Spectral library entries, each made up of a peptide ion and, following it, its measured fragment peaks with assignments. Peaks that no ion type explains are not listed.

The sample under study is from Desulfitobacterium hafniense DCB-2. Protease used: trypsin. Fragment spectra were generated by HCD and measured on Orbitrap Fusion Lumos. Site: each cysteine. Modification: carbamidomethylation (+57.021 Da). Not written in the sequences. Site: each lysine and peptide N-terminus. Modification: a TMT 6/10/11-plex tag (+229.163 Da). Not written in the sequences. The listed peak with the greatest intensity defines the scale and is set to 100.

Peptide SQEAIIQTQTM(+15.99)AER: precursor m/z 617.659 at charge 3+
101.072, 6 [immonium Q]
175.120, 29 [y1]
230.172, 61 [whole tag]
317.205, 6 [b1]
375.202, 5 [y3]
445.265, 12 [b2]
546.313, 11 [a3]
559.288, 11 [y5-CH4SO]
574.308, 66 [b3]
623.287, 8 [y5]
645.346, 100 [b4]
687.348, 11 [y6-CH4SO]
730.435, 12 [a5]
758.431, 53 [b5]
788.396, 25 [y7-CH4SO]
852.395, 10 [y7]
871.515, 10 [b6]
916.455, 20 [y8-CH4SO]
980.455, 6 [y8]
1029.540, 7 [y9-CH4SO]
Match probability: 0.99

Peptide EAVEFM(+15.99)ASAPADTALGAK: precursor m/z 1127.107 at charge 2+
169.098, 7 [int AP]
230.172, 92 [whole tag]
284.126, 17 [int PAD]
331.220, 25 [a1]
359.216, 61 [b1]
376.279, 46 [y1]
385.175, 5 [int PADT]
402.259, 26 [a2]
430.254, 90 [b2]
447.317, 17 [y2]
456.213, 11 [int PADTA]
501.328, 26 [a3]
504.339, 63 [y3]
529.323, 66 [b3]
617.424, 36 [y4]
630.371, 15 [a4]
658.367, 100 [b4]
688.462, 21 [y5]
777.441, 47 [a5]
789.511, 32 [y6]
805.436, 49 [b5]
888.474, 29 [b6-CH4SO]
904.538, 7 [y7]
952.469, 6 [b6]
959.511, 24 [b7-CH4SO]
975.574, 5 [y8]
1046.542, 21 [b8-CH4SO]
1054.616, 6 [y9-H2O]
1072.629, 54 [y9]
1110.549, 7 [b8]
1117.581, 11 [b9-CH4SO]
1143.666, 12 [y10]
1144.667, 16 [y10 M+1]
1230.699, 8 [y11]
1231.697, 10 [y11 M+1]
1301.735, 9 [y12]
1384.774, 7 [y13-CH4SO]
1385.773, 8 [y13-CH4SO M+1]
1400.709, 5 [b12-CH4SO]
Match probability: 0.99

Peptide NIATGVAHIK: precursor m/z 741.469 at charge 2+
110.072, 26 [immonium H]
181.109, 4 [int AH-CO]
209.104, 12 [int AH]
223.157, 10 [int HI-CO]
230.172, 88 [whole tag]
251.152, 7 [int HI]
308.174, 4 [int VAH]
316.220, 25 [a1]
322.189, 6 [int AHI]
329.184, 3 [int ATGV]
344.215, 100 [b1]
365.196, 5 [int GVAH]
376.278, 68 [y1]
429.305, 39 [a2]
457.300, 49 [b2]
489.363, 51 [y2]
500.343, 6 [a3]
528.338, 45 [b3]
601.391, 6 [a4]
626.423, 41 [y3]
629.386, 24 [b4]
668.397, 9 [b5-H2O]
686.408, 63 [b5]
697.460, 30 [y4]
757.482, 27 [a6]
785.477, 57 [b6]
796.529, 6 [y5]
828.519, 4 [a7]
853.551, 15 [y6]
856.514, 67 [b7]
954.599, 15 [y7]
965.579, 14 [a8]
993.574, 26 [b8]
1025.637, 18 [y8]
1106.659, 6 [b9]
1138.721, 6 [y9]
Match probability: 0.99

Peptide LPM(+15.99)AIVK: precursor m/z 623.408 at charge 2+
230.172, 100 [whole tag]
315.261, 38 [a1]
316.135, 5 [int PM(+15.99)A]
343.257, 45 [b1]
376.278, 26 [y1]
412.315, 2 [a2]
429.219, 3 [int PM(+15.99)AI]
440.310, 2 [b2]
475.348, 26 [y2]
523.348, 3 [b3-CH4SO]
588.432, 12 [y3]
591.409, 33 [prec-CH4SO²⁺]
594.386, 5 [b4-CH4SO]
659.470, 16 [y4]
707.471, 5 [b5-CH4SO]
742.508, 9 [y5-CH4SO]
771.468, 2 [b5]
806.538, 3 [b6-CH4SO]
839.561, 63 [y6-CH4SO]
903.560, 6 [y6]
Match probability: 0.99

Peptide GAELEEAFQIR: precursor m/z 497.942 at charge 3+
101.072, 3 [immonium Q]
102.056, 24 [immonium E]
120.082, 29 [immonium F]
158.094, 6 [y1-NH3]
173.093, 2 [int AE-CO]
175.120, 21 [y1]
191.120, 5 [int AF-CO]
201.089, 2 [int AE]
215.141, 2 [int EL-CO]
219.115, 2 [int AF]
230.172, 9 [whole tag]
231.100, 2 [int EE-CO]
241.084, 6 [int EE-H2O]
243.136, 3 [int EL]
259.095, 4 [int EE]
271.179, 6 [y2-NH3]
273.658, 2 [y4-NH3²⁺]
276.137, 8 [int FQ]
287.194, 5 [b1]
288.205, 11 [y2]
330.237, 7 [a2]
347.174, 5 [int AFQ]
358.232, 21 [b2]
382.212, 2 [y6²⁺]
398.254, 2 [y3-H2O]
399.238, 8 [y3-NH3]
416.265, 17 [y3]
459.281, 24 [a3]
487.276, 100 [b3]
546.308, 3 [y4-NH3]
563.334, 28 [y4]
572.366, 11 [a4]
582.349, 2 [b4-H2O]
600.360, 41 [b4]
634.372, 29 [y5]
701.409, 9 [a5]
711.394, 2 [b5-H2O]
729.404, 30 [b5]
745.405, 6 [y6-H2O]
763.415, 25 [y6]
830.452, 4 [a6]
858.447, 11 [b6]
874.448, 5 [y7-H2O]
892.458, 6 [y7]
929.483, 3 [b7]
Match probability: 0.99

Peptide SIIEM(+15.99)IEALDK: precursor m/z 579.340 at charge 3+
102.056, 8 [immonium E]
215.141, 3 [int IE-CO]
230.172, 24 [whole tag]
243.136, 7 [int IE]
259.077, 9 [int EM(+15.99)-H2O]
277.087, 26 [int EM(+15.99)]
317.205, 11 [b1]
372.162, 3 [int IEM(+15.99)-H2O]
376.279, 55 [y1]
390.173, 7 [int IEM(+15.99)]
402.295, 10 [a2]
412.278, 2 [b2-H2O]
430.291, 51 [b2]
491.307, 64 [y2]
515.380, 8 [a3]
543.375, 70 [b3]
604.392, 39 [y3]
644.424, 7 [a4]
672.419, 100 [b4]
675.430, 48 [y4]
755.457, 27 [b5-CH4SO]
786.463, 9 [y5-H2O]
801.445, 4 [b5-H2O]
804.473, 19 [y5]
819.455, 67 [b5]
868.542, 3 [b6-CH4SO]
917.559, 4 [y6]
932.540, 5 [b6]
997.585, 4 [b7-CH4SO]
1061.584, 3 [b7]
1062.586, 3 [b7 M+1]
Match probability: 0.99